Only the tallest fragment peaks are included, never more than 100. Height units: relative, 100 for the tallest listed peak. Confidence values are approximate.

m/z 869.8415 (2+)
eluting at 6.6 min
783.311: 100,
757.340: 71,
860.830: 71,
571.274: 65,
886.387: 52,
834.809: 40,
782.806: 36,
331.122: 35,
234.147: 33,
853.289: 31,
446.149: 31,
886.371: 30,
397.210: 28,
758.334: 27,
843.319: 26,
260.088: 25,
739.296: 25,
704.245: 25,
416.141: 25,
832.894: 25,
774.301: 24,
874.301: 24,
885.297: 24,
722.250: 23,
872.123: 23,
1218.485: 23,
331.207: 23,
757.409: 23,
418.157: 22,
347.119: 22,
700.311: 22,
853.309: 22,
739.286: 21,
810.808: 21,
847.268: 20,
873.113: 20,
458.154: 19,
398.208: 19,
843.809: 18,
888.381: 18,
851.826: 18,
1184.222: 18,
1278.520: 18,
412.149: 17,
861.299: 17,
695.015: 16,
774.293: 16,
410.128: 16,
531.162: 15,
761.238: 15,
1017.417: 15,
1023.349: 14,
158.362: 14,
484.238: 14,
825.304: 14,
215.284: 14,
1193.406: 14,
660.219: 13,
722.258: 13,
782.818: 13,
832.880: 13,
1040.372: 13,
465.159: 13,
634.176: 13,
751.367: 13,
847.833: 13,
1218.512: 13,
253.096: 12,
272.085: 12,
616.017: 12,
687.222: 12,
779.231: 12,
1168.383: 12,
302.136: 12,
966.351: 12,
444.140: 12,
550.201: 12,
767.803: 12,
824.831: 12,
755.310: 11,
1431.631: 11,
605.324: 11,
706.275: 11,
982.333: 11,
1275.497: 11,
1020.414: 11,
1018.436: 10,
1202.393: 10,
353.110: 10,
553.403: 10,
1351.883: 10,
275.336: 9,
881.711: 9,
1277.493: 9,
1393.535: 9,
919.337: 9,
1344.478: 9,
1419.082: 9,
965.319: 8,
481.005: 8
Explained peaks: 234.147: y2 +SK | 397.210: y3 +Y | 484.238: y4 +S | 571.274: y5 +S | 700.311: y6 +E | 757.340: y7 +G | 886.371: y8 +E | 1017.417: y9 +M | 1218.485: y11 +SN | 1275.497: y12 +G | 739.296: y14++ +SD | 782.806: y15++ +S | 722.258: b8 | 853.309: b9 +M | 982.333: b10 +E | 1168.383: b12 +GE | 774.293: y15-NH3++ | 331.122: b4-H2O | 446.149: b5-H2O | 704.245: b8-H2O | 965.319: b10-NH3 | 825.304: a9 | 860.830: precursor-H2O++ | 260.088: int. SDG | 347.119: int. SSDG
Putative IDs:
- SSSSDGSNMEGESSYSK | 99%
Modifications: none; Molecular formula: C66H103N19O34S; Precursor mass error: +2.8 ppm; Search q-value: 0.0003; Measured neutral mass: 1737.668 Da; Stretches of unproven order: S4-D5, S7-N8, S16-K17

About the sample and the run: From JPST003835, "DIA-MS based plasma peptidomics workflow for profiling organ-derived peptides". The sample derives from Mus musculus. Conditions of this sample: material: muscle; extract: endogenous peptide extract. Keep in mind that nobody digested this sample with a protease before measuring it. Analysis was carried out on timsTOF HT.